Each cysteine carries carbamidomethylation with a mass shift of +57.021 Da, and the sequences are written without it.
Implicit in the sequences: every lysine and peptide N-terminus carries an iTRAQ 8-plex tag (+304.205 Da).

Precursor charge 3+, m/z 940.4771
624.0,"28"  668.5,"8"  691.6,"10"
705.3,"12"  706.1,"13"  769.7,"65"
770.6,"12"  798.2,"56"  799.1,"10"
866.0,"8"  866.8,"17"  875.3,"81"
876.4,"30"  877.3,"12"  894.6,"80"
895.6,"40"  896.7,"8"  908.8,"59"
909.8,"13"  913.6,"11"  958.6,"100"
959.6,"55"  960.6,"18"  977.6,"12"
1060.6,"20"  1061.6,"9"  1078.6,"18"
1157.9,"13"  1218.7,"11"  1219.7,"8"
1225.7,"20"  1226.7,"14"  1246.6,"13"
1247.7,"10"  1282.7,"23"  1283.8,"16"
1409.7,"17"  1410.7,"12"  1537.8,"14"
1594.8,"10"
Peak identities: 624.0 (b8^2), 705.3 (b9^2), 706.1 (y13^2), 769.7 (b10^2), 798.2 (b11^2), 866.0 (b13-H2O^2), 875.3 (b13^2), 958.6 (y8), 959.6 (y8 iso1), 977.6 (b5 or y18-H2O^2), 1060.6 (b6-H2O), 1061.6 (b6-H2O iso1), 1078.6 (b6), 1157.9 (b18^2), 1218.7 (a8), 1225.7 (y11), 1226.7 (y11 iso1), 1246.6 (b8), 1247.7 (b8 iso1), 1282.7 (y12), 1283.8 (y12 iso1), 1409.7 (b9), 1537.8 (b10), 1594.8 (b11)
What it could be:
* EREEETPAYQGPGIPELLSPM(ox)R (prob. 90%)
PTMs: oxidation on M21; Chemical formula: C115[13C]7H195N32[15N]O41S; Theoretical neutral mass: 2818.4114 Da; Mass error: -0.7 ppm; Share of listed intensity explained: 65%; Bond coverage: 8 of 21; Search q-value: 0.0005; Observed mass: 2818.409 Da; Order not fixed by the main ion series: E1-T6, P7-A8, P12-G13, P15-L18, S19-R22

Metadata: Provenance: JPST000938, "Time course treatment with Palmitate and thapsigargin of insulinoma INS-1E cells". The material is from Rattus rattus. Sample details: material: INS-1E insulinoma cells; strain: INS-1E. Cleaved with trypsin. Acquired on LTQ Orbitrap Velos with CID. Fragment tolerance: 0.5 m/z.